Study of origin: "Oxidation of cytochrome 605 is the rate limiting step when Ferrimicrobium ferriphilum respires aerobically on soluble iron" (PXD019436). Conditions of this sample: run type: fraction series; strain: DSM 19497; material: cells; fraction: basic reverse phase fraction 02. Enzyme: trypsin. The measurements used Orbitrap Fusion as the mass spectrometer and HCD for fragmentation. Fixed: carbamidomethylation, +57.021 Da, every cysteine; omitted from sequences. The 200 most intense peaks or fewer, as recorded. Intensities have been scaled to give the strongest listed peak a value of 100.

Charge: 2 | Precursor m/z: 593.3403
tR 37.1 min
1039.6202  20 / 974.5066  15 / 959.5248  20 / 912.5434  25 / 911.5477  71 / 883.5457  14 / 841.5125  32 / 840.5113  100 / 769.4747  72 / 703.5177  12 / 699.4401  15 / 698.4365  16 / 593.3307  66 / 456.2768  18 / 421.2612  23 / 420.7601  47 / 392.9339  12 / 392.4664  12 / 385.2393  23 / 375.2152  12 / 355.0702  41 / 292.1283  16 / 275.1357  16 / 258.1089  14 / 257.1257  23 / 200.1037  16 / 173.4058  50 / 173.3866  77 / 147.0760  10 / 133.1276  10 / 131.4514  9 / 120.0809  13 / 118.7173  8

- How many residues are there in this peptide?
  A total of 12 residues.

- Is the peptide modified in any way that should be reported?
  No.

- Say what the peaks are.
  840.5113,b8
769.4747,b7
911.5477,b9
420.7601,b8²⁺
841.5125,b8+i
912.5434,b9+i
421.2612,b8²⁺+i
257.1257,y3-H2O
385.2393,b7²⁺
456.2768,b9²⁺
698.4365,b6
275.1357,y3
200.1037,int AQ
699.4401,b6+i
258.1089,y3-NH3
120.0809,immonium F
375.2152,b3
147.0760,y2

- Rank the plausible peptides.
  AFRPLLAAAQGA (99%)

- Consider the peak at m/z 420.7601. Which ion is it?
  At m/z 420.7601 the ion is b8²⁺, which denotes the first 8 residues (AFRPLLAA), charge 2+.

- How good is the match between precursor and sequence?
  The theoretical value, m/z 593.3406, yields a relative error of -0.5 ppm.

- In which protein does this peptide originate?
  Enoyl-[acyl-carrier-protein] reductase [NADH] (inhA, A0A0D8FYU6), residues 129 to 140.

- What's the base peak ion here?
  The peak at m/z 840.5113 is the ion b8, which here means the first 8 residues (AFRPLLAA), charge 1+.